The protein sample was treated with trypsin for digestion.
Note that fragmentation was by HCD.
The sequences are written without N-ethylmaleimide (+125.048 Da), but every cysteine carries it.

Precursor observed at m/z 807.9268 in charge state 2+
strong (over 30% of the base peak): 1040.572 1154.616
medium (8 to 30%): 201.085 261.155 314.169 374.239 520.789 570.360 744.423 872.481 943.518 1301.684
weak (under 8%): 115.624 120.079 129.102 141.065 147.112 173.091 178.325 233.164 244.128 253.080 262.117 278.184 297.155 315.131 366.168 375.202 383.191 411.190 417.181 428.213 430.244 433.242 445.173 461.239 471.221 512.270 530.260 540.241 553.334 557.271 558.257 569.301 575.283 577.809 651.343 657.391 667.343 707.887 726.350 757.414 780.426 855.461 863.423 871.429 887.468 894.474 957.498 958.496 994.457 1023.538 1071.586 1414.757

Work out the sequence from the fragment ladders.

Precursor m/z = 807.9268, charge = 2+, neutral mass = 1613.839 Da.

y ions in order from the C-terminus, measured from water plus a proton (19.018):
y1 147.112: +128.094 = K
y2 261.155: +114.043 = N
y3 374.239: +113.084 = L/I
y5 570.360: +196.121 = possibly P + V (order not shown)
y6 657.391: +87.031 = S
y7 744.423: +87.032 = S
y8 872.481: +128.058 = Q
y9 943.518: +71.037 = A
y10 1040.572: +97.054 = P
y11 1154.616: +114.044 = N
y12 1301.684: +147.068 = F
y13 1414.757: +113.073 = L/I
From: last y ion; to: whole peptide (MH+); difference: 200.09 = possibly A + E (order not shown)

b series | from N-terminus | start H+ (1.007):
b2 201.085: +200.078 = possibly A + E (order not shown)
b3 314.169: +113.084 = L/I
b4 461.239: +147.070 = F
b5 575.283: +114.044 = N
b ion 871.429: +296.146 = a gap of unknown composition

The steps fix [200.078]LFNPAQSS[196.121]LNK, where a mass stands for residues that they leave open. L stands for leucine or isoleucine, which have the same mass.

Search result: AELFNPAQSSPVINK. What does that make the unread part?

200.078: AE, 200.080 by calculation
196.121: PV, 196.121 by calculation
The whole peptide comes to 1613.841 Da, against 1613.839 measured.

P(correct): 99%
Peak assignments:
120.079 imm. F
129.102 y1-H2O
147.112 y1
173.091 a2
201.085 b2
244.128 y2-NH3
261.155 y2
262.117 internal FN
297.155 internal PAQ
314.169 b3
374.239 y3
375.202 internal LFN
433.242 a4
461.239 b4
471.221 internal PAQSS
512.270 y10-NH3++
520.789 y10++
553.334 y5-NH3
557.271 b5-H2O
558.257 b5-NH3
569.301 y11-NH3++
570.360 y5
575.283 b5
577.809 y11++
651.343 y12++
657.391 y6
707.887 y13++
726.350 b7-NH3
744.423 y7
855.461 y8-NH3
871.429 b8
872.481 y8
943.518 y9
1023.538 y10-NH3
1040.572 y10
1154.616 y11
1301.684 y12
1414.757 y13